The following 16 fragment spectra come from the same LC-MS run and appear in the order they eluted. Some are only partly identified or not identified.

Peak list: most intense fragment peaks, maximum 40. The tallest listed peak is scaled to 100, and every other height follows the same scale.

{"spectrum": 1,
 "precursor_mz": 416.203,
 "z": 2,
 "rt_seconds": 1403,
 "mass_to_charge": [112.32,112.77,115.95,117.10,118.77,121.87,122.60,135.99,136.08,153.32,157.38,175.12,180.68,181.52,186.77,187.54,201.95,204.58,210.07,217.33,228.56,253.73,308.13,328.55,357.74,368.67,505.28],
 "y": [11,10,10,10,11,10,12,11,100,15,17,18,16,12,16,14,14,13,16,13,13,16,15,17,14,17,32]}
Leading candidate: unassigned

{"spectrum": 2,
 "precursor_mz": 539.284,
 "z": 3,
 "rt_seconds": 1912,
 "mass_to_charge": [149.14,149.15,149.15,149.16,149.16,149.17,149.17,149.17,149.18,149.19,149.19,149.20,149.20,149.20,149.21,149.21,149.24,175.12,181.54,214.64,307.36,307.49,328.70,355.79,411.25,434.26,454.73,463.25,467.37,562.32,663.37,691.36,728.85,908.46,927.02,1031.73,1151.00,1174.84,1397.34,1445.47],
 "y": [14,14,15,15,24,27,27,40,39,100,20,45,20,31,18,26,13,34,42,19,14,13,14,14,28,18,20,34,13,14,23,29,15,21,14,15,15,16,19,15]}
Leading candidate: (tmtpro)-EAGEPGDVEPRR
Estimated confidence: 0.85
Cleavages seen: 6 of 11
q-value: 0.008
Protein match: Ras GTPase-activating protein-binding protein 1 (G3bp1, P97855)
Protein positions: 319-330
Residues whose order the peaks leave open: A2-G3, P5-D7, V8-E9, P10-R11
Matched peaks: 175.12 -> y1 +R, 214.64 -> y3^2 +PR, 328.70 -> y5^2 +VE, 463.25 -> y8^2 +PGD, 434.26 -> b1 +(tmtpro)-E, 562.32 -> b3 +AG, 691.36 -> b4 +E, 411.25 -> y3-NH3, 908.46 -> y8-NH3, 454.73 -> y8-NH3^2, 663.37 -> a4

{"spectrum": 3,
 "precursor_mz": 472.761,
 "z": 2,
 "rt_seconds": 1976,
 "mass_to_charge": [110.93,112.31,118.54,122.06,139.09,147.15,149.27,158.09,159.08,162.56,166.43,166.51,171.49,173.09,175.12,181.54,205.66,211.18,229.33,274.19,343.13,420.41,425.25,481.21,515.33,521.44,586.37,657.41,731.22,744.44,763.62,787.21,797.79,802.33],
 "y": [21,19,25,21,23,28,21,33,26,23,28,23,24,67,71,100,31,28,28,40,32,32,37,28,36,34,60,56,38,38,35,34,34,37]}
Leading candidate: not identified

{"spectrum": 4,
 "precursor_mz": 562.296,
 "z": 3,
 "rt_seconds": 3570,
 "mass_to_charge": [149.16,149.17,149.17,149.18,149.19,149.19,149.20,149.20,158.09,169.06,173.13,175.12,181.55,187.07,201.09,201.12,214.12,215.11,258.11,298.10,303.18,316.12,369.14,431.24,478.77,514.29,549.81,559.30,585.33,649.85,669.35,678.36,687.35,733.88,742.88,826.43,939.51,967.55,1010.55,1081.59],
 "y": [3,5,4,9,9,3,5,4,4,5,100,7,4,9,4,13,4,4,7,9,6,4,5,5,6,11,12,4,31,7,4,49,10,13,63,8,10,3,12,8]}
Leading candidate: unassigned

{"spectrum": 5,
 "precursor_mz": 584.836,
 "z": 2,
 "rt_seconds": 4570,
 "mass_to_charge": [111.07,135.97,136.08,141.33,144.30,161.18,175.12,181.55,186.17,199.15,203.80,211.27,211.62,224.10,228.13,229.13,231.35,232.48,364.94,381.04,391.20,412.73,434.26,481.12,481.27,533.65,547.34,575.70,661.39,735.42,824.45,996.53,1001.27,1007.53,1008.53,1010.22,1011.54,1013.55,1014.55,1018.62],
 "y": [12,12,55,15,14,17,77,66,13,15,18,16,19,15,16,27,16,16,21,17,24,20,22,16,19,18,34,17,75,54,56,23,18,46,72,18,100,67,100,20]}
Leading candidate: (tmtpro)-ELNYVAR
Estimated confidence: 0.60
Matched peaks: 175.12 -> y1 +R, 735.42 -> y6, 434.26 -> b1 +(tmtpro)-E, 547.34 -> b2 +L, 661.39 -> b3 +N, 824.45 -> b4 +Y, 229.13 -> y2-NH3, 391.20 -> internal-LNY, 136.08 -> imm(Y)

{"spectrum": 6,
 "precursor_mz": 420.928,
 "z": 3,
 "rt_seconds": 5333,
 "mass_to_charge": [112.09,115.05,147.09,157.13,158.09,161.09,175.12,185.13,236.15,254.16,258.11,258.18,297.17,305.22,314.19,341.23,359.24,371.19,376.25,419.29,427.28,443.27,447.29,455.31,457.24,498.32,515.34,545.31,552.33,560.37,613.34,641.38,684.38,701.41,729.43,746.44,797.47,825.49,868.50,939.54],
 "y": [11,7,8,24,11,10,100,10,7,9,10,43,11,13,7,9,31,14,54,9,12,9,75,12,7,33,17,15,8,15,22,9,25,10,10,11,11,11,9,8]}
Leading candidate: (tmtpro)-AALADALRR
Estimated confidence: 0.85
Cleavages seen: 5 of 8
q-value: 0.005
Protein match: Isoform 3 of Echinoderm microtubule-associated protein-like 2 (Eml2, Q7TNG5-3)
Protein positions: 84-92
Residues whose order the peaks leave open: A4-D5, A6-R8
Matched peaks: 175.12 -> y1 +R, 515.34 -> y4 +ALR, 258.18 -> y4^2, 701.41 -> y6 +AD, 443.27 -> y8^2 +AL, 376.25 -> b1 +(tmtpro)-A, 447.29 -> b2 +A, 560.37 -> b3 +L, 746.44 -> b5 +AD, 158.09 -> y1-NH3, 314.19 -> y2-NH3, 427.28 -> y3-NH3, 498.32 -> y4-NH3, 613.34 -> y5-NH3, 684.38 -> y6-NH3, 797.47 -> y7-NH3, 868.50 -> y8-NH3, 419.29 -> a2, 157.13 -> internal-AL-CO, 185.13 -> internal-AL, 258.11 -> internal-ADA, 341.23 -> internal-ALR, 371.19 -> internal-ALAD, 112.09 -> imm(R-NH3), 305.22 -> intact tag

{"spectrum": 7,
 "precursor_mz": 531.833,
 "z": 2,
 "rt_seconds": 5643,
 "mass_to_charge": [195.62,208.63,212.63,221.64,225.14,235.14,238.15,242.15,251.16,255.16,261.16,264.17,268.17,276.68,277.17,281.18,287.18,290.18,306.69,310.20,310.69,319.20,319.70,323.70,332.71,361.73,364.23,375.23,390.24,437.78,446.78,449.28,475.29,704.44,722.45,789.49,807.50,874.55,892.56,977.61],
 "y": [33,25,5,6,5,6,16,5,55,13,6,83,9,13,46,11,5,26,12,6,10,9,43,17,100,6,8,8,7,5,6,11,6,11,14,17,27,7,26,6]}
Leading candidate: not identified

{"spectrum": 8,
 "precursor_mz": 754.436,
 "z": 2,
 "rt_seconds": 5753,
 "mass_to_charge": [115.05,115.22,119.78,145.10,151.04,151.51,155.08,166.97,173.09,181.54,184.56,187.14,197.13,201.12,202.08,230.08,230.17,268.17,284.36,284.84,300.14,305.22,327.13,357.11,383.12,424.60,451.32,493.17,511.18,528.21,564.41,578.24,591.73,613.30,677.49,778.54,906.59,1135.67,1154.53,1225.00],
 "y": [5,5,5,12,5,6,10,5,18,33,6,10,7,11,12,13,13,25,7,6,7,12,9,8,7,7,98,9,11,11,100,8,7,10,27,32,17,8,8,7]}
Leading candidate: not identified

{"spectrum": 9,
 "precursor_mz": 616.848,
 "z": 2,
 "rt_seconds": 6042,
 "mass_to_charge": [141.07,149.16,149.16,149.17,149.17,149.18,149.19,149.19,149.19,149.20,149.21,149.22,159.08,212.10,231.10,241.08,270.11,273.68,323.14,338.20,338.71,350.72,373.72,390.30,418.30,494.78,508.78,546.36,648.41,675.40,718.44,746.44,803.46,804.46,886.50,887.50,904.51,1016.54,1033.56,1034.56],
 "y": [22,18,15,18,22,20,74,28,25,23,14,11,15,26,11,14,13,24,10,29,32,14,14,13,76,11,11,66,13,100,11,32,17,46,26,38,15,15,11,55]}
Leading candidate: none found

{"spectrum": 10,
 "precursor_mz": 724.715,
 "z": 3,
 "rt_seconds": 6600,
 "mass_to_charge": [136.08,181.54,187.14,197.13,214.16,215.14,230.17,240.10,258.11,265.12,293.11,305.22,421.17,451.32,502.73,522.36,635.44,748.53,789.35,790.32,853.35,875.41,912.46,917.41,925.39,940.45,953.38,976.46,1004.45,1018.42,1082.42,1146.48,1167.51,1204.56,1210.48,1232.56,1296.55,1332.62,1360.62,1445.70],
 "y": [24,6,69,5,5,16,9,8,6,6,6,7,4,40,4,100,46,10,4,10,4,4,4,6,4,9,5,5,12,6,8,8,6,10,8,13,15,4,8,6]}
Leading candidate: no peptide assigned

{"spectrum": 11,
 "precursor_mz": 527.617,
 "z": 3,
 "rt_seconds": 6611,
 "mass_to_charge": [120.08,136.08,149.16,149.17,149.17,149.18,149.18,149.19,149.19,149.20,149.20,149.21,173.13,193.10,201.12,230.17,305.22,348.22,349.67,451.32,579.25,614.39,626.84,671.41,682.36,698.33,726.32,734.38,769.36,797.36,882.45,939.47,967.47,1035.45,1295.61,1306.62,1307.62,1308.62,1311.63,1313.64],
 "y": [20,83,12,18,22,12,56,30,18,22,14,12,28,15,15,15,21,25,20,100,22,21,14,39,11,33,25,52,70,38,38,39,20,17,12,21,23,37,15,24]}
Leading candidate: unassigned

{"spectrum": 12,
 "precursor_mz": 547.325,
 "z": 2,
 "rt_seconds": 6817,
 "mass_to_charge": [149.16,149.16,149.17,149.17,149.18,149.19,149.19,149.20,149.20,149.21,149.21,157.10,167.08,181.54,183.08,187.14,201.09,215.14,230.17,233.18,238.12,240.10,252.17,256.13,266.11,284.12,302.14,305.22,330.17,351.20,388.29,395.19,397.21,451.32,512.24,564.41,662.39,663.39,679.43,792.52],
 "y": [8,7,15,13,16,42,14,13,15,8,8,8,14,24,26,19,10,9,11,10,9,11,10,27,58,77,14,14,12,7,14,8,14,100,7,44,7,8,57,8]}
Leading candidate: (ac)-GTTLDIK(tmtpro)
Estimated confidence: 0.85
Cleavages seen: 5 of 6
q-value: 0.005
Protein match: Vacuolar protein sorting-associated protein 26C (Vps26c, O35075)
Protein positions: 2-8
Residues whose order the peaks leave open: G1-T2
Matched peaks: 451.32 -> y1 +K(tmtpro), 564.41 -> y2 +I, 679.43 -> y3 +D, 792.52 -> y4 +L, 201.09 -> b2 +(ac)-GT, 302.14 -> b3 +T, 183.08 -> b2-H2O, 284.12 -> b3-H2O, 397.21 -> b4-H2O, 512.24 -> b5-H2O, 187.14 -> internal-TL-CO, 215.14 -> internal-TL, 330.17 -> internal-TLD, 305.22 -> intact tag

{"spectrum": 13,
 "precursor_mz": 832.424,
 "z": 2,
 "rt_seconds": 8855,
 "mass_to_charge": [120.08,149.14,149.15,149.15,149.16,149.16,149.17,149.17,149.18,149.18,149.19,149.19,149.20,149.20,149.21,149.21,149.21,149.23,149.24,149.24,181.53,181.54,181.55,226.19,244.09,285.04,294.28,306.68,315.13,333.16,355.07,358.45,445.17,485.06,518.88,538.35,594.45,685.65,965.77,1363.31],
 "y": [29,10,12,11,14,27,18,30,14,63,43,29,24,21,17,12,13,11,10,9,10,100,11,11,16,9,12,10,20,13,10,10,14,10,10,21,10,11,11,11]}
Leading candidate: none found

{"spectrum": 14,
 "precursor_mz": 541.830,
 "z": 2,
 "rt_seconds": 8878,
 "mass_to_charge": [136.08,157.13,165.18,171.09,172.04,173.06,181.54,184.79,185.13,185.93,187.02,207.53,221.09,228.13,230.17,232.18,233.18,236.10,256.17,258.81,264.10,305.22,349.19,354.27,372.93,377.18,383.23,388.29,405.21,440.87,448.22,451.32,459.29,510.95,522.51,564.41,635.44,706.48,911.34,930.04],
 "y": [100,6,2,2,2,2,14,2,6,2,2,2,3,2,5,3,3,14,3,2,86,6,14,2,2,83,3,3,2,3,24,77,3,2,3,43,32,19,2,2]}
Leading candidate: not identified

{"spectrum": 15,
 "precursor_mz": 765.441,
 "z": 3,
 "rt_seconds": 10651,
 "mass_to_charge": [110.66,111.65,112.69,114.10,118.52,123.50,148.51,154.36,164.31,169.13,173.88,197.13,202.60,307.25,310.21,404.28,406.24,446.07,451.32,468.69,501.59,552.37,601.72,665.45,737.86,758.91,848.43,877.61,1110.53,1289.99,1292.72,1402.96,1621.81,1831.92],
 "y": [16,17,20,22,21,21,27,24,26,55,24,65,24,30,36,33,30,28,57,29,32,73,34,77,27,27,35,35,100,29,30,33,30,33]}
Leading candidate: (tmtpro)-VAEDEFDPIPVLITK(tmtpro)
Estimated confidence: 0.95
Cleavages seen: 7 of 14
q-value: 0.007
Protein match: AP2-associated protein kinase 1 (Aak1, Q3UHJ0)
Protein positions: 911-925
Residues whose order the peaks leave open: A2-E5, F6-D7, P8-P10, V11-L12
Matched peaks: 451.32 -> y1 +K(tmtpro), 552.37 -> y2 +T, 665.45 -> y3 +I, 877.61 -> y5 +VL, 404.28 -> b1 +(tmtpro)-V, 848.43 -> b5, 1110.53 -> b7 +FD, 310.21 -> internal-IPV

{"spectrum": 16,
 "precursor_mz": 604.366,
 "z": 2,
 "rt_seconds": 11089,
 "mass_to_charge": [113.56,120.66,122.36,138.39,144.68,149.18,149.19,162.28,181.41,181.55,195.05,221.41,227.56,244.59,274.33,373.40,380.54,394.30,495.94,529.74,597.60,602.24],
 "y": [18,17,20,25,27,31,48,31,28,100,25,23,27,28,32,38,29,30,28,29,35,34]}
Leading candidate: no confident match

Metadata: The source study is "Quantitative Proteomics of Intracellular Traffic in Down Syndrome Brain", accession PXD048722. The sample is from Mus musculus. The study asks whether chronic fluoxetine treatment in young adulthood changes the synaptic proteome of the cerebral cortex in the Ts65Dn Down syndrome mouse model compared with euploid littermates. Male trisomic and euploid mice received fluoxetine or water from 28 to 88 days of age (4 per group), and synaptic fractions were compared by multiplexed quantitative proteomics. Sample conditions: strain: Ts65Dn x B6C3F1 offspring; material: cerebral cortex synaptic fraction; extract: Triton-insoluble synaptic fraction. Proteolytic enzyme: trypsin. The experiment used Orbitrap Fusion as its mass spectrometer.